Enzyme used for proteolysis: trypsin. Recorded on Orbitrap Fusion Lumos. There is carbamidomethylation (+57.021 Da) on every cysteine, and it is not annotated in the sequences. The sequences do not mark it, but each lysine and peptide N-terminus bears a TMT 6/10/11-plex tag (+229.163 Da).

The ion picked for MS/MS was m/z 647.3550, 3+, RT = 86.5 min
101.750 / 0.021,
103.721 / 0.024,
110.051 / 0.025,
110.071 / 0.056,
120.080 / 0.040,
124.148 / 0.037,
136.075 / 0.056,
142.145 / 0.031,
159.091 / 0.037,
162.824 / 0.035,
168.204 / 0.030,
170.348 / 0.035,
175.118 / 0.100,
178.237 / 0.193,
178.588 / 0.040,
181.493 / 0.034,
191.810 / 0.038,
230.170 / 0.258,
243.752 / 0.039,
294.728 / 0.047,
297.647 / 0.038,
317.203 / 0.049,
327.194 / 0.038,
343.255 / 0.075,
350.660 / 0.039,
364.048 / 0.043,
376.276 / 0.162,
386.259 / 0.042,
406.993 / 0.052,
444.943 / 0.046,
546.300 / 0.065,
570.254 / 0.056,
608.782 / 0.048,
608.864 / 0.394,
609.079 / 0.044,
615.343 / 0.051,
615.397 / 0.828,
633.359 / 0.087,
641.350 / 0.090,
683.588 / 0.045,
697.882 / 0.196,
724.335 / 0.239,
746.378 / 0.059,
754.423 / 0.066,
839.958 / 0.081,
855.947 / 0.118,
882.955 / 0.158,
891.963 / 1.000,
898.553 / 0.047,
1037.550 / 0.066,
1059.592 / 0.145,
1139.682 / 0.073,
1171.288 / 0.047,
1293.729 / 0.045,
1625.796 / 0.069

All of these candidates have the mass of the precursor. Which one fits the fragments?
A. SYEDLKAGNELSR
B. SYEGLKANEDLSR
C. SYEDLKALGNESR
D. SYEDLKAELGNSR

The answer is D.

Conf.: 99%
Ions assigned: 175.118 y1, 546.300 y5, 746.378 y7, 608.864 y9 2+, 317.203 b1, 724.335 b4, 633.359 b7 2+, 697.882 b8 2+, 754.423 b9 2+, 839.958 b11 2+, 641.350 precursor-H2O 3+, 136.075 imm. Y, 230.170 intact tag